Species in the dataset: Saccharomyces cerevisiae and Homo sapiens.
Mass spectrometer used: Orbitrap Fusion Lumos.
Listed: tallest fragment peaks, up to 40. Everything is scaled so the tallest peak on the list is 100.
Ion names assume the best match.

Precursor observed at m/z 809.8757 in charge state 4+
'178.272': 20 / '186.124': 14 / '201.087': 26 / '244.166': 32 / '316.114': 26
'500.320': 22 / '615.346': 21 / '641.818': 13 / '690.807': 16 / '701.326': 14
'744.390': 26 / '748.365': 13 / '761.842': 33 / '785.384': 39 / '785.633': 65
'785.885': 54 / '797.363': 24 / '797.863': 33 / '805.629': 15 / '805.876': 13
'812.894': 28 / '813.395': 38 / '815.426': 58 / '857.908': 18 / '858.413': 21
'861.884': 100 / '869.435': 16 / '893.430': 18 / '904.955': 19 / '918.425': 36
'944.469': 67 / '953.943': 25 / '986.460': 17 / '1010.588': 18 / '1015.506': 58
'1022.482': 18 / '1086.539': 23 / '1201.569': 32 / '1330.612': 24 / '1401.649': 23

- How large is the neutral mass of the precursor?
  M = (m/z − 1.00728) × 4 = 3235.474 Da.

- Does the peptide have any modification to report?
  Yes, as follows: phosphorylation on S4.

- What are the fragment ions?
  [(186.124, "internal GK"), (201.087, "internal AE"), (244.166, "y2"), (316.114, "internal AED"), (500.320, "y5"), (615.346, "y6"), (641.818, "b12-H3PO4++"), (690.807, "b12++"), (701.326, "y14++"), (744.390, "y7"), (761.842, "b14++"), (785.384, "precursor-H3PO4++++"), (785.633, "precursor-H3PO4++++ 13C"), (785.885, "precursor-H3PO4++++ 13C2"), (797.363, "b15++"), (797.863, "b15++ 13C"), (812.894, "b16-H3PO4++"), (813.395, "b16-H3PO4++ 13C"), (815.426, "y8"), (857.908, "y17++"), (858.413, "y17++ 13C"), (861.884, "b16++"), (869.435, "b17-H3PO4++"), (893.430, "y18++"), (904.955, "b18-H3PO4++"), (918.425, "b17++"), (944.469, "y9"), (953.943, "b18++"), (986.460, "y20++"), (1015.506, "y10"), (1086.539, "y11"), (1201.569, "y12"), (1330.612, "y13"), (1401.649, "y14")]

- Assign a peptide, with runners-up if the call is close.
  KELS(ph)AEKEAQADAAAEIAEDAAEAEDAGKPK - confident, 99%